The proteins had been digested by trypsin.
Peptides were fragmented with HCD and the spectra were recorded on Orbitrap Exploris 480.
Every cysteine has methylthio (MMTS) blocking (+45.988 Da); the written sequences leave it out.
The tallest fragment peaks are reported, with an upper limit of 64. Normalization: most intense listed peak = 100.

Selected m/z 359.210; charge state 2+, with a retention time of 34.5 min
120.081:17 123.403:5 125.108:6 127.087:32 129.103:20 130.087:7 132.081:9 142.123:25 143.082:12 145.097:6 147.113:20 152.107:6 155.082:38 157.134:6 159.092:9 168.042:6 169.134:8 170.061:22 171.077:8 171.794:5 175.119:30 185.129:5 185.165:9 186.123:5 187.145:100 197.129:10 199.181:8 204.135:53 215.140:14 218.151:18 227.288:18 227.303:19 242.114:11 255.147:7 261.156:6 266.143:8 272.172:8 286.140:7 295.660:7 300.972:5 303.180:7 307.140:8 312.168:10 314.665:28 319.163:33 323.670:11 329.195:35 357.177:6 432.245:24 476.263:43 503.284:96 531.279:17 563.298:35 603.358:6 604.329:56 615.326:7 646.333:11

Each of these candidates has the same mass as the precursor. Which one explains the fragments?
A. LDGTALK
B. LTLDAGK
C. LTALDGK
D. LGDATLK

C, peptide LTALDGK.

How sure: secure
Peak annotations:
129.10 y1-H2O
130.09 y1-NH3
147.11 y1
186.12 y2-H2O
187.15 a2
197.13 b2-H2O
204.14 y2
215.14 b2
286.14 int(LDG)
319.16 y3
357.18 int(ALDG)
432.25 y4
503.28 y5
604.33 y6